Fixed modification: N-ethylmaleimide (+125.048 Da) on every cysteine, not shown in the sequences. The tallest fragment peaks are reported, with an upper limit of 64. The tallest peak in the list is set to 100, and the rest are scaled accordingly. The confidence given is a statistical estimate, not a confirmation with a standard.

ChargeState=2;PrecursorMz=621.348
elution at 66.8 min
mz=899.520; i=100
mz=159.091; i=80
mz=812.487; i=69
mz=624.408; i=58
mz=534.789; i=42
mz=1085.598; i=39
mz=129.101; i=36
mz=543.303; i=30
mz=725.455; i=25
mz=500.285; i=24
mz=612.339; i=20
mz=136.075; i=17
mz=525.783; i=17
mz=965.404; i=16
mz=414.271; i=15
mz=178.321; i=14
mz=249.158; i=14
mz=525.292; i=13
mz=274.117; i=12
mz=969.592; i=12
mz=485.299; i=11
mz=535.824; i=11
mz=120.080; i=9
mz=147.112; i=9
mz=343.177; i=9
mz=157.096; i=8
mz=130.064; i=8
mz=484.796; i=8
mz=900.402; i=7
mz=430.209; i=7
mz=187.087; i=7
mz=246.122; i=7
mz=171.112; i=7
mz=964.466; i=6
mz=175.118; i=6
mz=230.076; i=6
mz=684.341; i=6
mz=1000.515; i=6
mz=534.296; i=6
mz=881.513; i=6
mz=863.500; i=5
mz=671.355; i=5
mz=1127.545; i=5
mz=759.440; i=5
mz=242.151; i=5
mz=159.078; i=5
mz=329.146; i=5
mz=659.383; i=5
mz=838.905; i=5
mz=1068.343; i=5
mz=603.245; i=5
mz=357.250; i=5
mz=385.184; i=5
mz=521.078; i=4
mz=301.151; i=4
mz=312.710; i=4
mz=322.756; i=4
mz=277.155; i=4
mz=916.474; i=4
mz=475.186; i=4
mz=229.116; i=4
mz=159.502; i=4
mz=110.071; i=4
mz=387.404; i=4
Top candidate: GVWSSTPLGPLK [65%]; or GVWSSTPIGPLK [30%]
The I/L forms fit the peaks equally well.
Measured neutral mass: 1240.681 Da
Assigned peaks, taking the likeliest candidate:
y1+	147.112
y3+	357.250
y4+	414.271
y6+	624.408
y6++	312.710
y7+	725.455
y8+	812.487
y9+	899.520
y10+	1085.598
y10++	543.303
b2+	157.096
b3+	343.177
b4+	430.209
y9-H2O+	881.513
y10-H2O++	534.296
y10-NH3++	534.789
a2+	129.101
precursor-H2O++	612.339
internal LG	171.112
internal WS-CO	246.122
internal WS	274.117
immonium W	159.091

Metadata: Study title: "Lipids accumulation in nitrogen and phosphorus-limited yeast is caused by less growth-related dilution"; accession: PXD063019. The study's record names Yarrowia lipolytica and Rhodotorula toruloides. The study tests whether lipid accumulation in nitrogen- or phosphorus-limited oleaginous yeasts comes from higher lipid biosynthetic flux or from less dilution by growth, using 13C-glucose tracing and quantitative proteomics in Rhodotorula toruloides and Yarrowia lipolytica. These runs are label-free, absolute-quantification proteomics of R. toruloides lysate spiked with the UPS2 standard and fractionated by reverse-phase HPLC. Conditions of this sample: strain: IFO0880; material: cells; method: label-free data-dependent acquisition, Orbitrap Fusion Lumos. Protease used: trypsin. Fragment ions were generated by HCD.